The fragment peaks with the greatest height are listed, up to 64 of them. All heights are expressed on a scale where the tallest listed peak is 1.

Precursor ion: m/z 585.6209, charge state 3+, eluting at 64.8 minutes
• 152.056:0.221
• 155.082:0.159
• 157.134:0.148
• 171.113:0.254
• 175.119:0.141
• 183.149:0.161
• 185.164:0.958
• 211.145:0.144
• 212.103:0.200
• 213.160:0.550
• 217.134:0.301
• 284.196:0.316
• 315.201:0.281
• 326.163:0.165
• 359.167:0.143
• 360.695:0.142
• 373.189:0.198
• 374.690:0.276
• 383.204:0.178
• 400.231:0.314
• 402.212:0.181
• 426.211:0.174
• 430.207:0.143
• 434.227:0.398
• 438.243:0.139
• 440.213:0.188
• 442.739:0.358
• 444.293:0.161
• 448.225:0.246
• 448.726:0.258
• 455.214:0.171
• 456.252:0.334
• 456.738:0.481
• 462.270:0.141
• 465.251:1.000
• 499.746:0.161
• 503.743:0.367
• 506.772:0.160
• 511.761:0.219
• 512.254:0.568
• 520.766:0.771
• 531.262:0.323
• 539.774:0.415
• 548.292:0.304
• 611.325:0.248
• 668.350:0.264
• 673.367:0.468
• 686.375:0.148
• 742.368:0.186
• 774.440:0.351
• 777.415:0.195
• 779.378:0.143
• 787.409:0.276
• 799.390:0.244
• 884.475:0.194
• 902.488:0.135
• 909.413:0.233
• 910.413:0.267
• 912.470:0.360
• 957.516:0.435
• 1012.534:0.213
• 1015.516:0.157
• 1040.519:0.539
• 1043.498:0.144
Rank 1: not identified
Precursor neutral mass: 1753.841 Da

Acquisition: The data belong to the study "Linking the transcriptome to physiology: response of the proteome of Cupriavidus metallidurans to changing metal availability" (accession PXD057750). Organism(s): Cupriavidus metallidurans CH34. The peptides come from proteins digested with trypsin. Peptides were fragmented with HCD and the spectra were recorded on Orbitrap Exploris 480.